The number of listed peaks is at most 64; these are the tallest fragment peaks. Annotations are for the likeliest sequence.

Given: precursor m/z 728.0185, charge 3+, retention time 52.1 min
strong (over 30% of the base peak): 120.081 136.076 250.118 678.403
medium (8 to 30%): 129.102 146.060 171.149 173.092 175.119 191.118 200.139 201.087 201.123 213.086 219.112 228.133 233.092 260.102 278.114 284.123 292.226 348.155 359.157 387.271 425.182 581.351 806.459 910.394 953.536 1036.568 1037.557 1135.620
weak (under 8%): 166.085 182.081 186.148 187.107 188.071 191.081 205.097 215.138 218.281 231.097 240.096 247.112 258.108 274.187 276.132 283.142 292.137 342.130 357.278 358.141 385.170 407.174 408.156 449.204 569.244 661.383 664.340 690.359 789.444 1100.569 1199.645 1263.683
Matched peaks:
120.081	immonium F
136.076	immonium Y
173.092	int. AE-CO
175.119	y1
191.118	int. FA-CO
200.139	int. QV-CO
201.087	int. AE
213.086	int. ET-H2O
219.112	int. FA
228.133	int. QV
231.097	int. ET
240.096	int. EQ-H2O
247.112	int. VM[Oxidation]
250.118	a2
258.108	int. EQ
260.102	b2-H2O
274.187	y2
276.132	int. FQ
278.114	b2
283.142	int. QPG
348.155	int. FAE
359.157	int. TEQ
387.271	y3
407.174	b3-H2O
408.156	b3-NH3
425.182	b3
449.204	int. FAET
581.351	y5
661.383	y6-NH3
664.340	y11^2+
678.403	y6
789.444	y7-NH3
806.459	y7
953.536	y8
1036.568	y9-CH4SO
1100.569	y9
1199.645	y10
Call: NYFAETEQVM[Oxidation]FQPGHIVR - 99%
PTMs: oxidation on M10
Theoretical neutral mass: 2181.0313 Da
Precursor mass error: +1.1 ppm
Matched intensity: 73%
Bonds covered: 12 of 17
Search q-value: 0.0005
Observed mass: 2181.034 Da
Residues whose order the peaks leave open: N1-Y2, A4-E7, G14-H15

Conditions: Conditions of this sample: material: conidial surface peptides (trypsin shaving); medium: potato dextrose agar. Proteolysis: trypsin. The measurements were made on Q Exactive HF.